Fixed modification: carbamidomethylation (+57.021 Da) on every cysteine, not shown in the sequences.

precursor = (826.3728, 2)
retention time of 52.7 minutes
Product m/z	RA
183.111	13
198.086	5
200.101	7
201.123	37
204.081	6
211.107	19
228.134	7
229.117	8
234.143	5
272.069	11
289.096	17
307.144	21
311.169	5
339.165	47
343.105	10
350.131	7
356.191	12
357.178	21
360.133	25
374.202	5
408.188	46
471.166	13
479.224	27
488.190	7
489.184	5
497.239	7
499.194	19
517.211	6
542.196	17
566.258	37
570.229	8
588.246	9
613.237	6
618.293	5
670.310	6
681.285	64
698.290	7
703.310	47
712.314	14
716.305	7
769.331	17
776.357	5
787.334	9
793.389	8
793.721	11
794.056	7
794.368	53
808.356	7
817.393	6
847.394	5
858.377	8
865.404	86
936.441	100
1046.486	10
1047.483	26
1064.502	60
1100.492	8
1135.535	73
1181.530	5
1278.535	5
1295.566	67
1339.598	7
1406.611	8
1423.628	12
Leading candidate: EVQCAQAAIDSATCK
Reliability: firm
Also possible: none
Mods: only the fixed ones
Mass error: -1.9 ppm
Cleavages seen: 12 of 14
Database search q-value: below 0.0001
Residues the ladder does not order: E1-V2, C14-K15
Labelled peaks: internal AQ 200.101 | a2 201.123 | b2-H2O 211.107 | internal VQ 228.134 | b2 229.117 | internal QC 289.096 | y2 307.144 | b3-H2O 339.165 | b3 357.178 | internal QCA 360.133 | y3 408.188 | y4 479.224 | internal QCAQ 488.190 | b4-H2O 499.194 | b4 517.211 | y5 566.258 | b5-H2O 570.229 | b5 588.246 | y6 681.285 | b6-H2O 698.290 | y13-H2O++ 703.310 | y13++ 712.314 | b6 716.305 | b7-H2O 769.331 | y7-H2O 776.357 | b7 787.334 | y7 794.368 | y8-H2O 847.394 | b8 858.377 | y8 865.404 | y9 936.441 | y10-H2O 1046.486 | y10-NH3 1047.483 | y10 1064.502 | y11 1135.535 | y12-NH3 1278.535 | y12 1295.566 | y13-NH3 1406.611 | y13 1423.628

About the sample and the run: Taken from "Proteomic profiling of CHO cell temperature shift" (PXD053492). Organism(s): Cricetulus griseus. The sample: strain: CHO-K1 (monoclonal antibody producing); material: cells; medium: SFM-II; treatment: temperature shift to 31 °C. Proteins were cut into peptides with trypsin. MS instrument: Orbitrap Eclipse | fragmentation: HCD.